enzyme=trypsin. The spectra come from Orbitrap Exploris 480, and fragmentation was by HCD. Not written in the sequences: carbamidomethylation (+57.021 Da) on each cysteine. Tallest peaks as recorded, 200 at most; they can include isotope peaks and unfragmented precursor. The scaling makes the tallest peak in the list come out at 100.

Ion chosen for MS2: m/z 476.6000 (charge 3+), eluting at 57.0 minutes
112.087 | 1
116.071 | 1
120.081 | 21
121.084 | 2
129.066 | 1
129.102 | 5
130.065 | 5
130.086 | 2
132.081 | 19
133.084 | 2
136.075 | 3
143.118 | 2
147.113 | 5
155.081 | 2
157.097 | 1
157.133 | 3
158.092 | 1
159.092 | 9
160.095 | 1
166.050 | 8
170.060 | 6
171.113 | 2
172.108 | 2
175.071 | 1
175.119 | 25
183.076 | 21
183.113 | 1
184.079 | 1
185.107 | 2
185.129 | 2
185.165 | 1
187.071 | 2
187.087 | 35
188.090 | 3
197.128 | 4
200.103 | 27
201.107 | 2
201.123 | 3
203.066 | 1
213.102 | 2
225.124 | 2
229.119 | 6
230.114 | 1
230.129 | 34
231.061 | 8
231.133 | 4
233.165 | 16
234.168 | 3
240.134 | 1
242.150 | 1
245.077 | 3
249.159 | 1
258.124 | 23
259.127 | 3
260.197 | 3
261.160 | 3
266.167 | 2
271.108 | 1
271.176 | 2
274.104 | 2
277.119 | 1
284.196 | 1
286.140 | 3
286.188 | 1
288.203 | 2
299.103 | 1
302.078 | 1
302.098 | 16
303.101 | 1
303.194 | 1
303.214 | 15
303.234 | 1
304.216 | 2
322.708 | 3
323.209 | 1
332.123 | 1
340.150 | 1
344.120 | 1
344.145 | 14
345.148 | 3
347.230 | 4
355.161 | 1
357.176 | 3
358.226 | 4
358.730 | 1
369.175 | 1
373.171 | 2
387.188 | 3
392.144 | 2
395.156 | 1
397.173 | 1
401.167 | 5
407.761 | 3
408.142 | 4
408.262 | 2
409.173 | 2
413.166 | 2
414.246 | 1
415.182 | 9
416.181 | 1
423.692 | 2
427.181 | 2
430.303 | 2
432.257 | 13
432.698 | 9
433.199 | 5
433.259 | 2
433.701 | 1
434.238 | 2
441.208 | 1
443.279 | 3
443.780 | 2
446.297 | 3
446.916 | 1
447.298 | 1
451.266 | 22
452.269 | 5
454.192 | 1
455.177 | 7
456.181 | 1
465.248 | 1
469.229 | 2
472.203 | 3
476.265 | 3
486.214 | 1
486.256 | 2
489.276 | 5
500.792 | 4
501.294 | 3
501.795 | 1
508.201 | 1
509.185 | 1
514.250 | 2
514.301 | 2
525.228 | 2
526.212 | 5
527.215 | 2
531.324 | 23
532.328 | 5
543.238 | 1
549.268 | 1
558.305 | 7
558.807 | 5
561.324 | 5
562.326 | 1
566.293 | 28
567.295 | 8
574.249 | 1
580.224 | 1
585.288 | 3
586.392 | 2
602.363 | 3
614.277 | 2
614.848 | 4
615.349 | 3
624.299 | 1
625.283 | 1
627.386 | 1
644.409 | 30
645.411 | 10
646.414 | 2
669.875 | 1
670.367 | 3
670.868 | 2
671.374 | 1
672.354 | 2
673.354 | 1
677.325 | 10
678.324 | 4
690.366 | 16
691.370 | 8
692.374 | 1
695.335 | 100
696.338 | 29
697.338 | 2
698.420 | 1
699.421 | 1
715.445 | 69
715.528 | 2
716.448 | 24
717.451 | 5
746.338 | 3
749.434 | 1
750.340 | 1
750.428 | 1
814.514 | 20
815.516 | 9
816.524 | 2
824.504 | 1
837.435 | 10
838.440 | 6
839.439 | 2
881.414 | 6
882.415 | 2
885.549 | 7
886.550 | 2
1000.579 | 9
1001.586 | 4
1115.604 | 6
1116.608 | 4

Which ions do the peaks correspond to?
175.119 -> y1 +R, 303.214 -> y2 +K, 432.257 -> y3 +E, 531.324 -> y4 +V, 266.167 -> y4++, 644.409 -> y5 +L, 322.708 -> y5++, 715.445 -> y6 +A, 358.226 -> y6++, 814.514 -> y7 +V, 407.761 -> y7++, 885.549 -> y8 +A, 443.279 -> y8++, 1000.579 -> y9 +D, 500.792 -> y9++, 1115.604 -> y10 +D, 558.305 -> y10++, 614.848 -> y11++ +L, 200.103 -> b2 +AQ, 543.238 -> b5 +LDD, 614.277 -> b6 +A, 158.092 -> y1-NH3, 286.188 -> y2-NH3, 414.246 -> y3-H2O, 514.301 -> y4-NH3, 627.386 -> y5-NH3, 698.420 -> y6-NH3, 669.875 -> y12-H2O++, 670.367 -> y12-NH3++, 183.076 -> b2-NH3, 525.228 -> b5-H2O, 526.212 -> b5-NH3, 695.335 -> b7-H2O, 172.108 -> a2, 143.118 -> int(AV-CO), 157.133 -> int(AL-CO), 171.113 -> int(AV), 185.129 -> int(AL), 187.071 -> int(DA), 201.123 -> int(LD-CO), 203.066 -> int(DD-CO), 229.119 -> int(LD), 231.061 -> int(DD), 242.150 -> int(QL), 284.196 -> int(VAL), 286.140 -> int(DAV), 302.098 -> int(DDA), 344.145 -> int(LDD), 357.176 -> int(QLD), 401.167 -> int(DDAV), 415.182 -> int(LDDA), 472.203 -> int(QLDD), 112.087 -> imm(R-NH3), 184.079 -> b2-NH3 iso1, 201.107 -> b2 iso1, 303.101 -> int(DDA) iso1, 304.216 -> y2 iso1, 323.209 -> y5++ iso1, 345.148 -> int(LDD) iso1, 358.730 -> y6++ iso1, 408.262 -> y7++ iso1, 433.259 -> y3 iso1, 443.780 -> y8++ iso1, 501.294 -> y9++ iso1, 501.795 -> y9++ iso2, 527.215 -> b5-NH3 iso1, 532.328 -> y4 iso1, 558.807 -> y10++ iso1, 615.349 -> y11++ iso1, 645.411 -> y5 iso1, 646.414 -> y5 iso2, 670.868 -> y12-NH3++ iso1, 671.374 -> y12-NH3++ iso2, 696.338 -> b7-H2O iso1, 697.338 -> b7-H2O iso2, 716.448 -> y6 iso1, 717.451 -> y6 iso2, 815.516 -> y7 iso1, 816.524 -> y7 iso2, 886.550 -> y8 iso1, 1001.586 -> y9 iso1, 1116.608 -> y10 iso1

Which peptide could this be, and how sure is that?
AQLDDAVALVEKR
Match probability: 99%

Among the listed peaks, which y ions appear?
y1, y2, y3, y4, y5, y6, y7, y8, y9, y10 and y11.

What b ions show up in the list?
b2, b5 and b6.

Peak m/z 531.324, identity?
The peak at m/z 531.324 is the ion y4, which here means the last 4 residues (VEKR), charge 1+.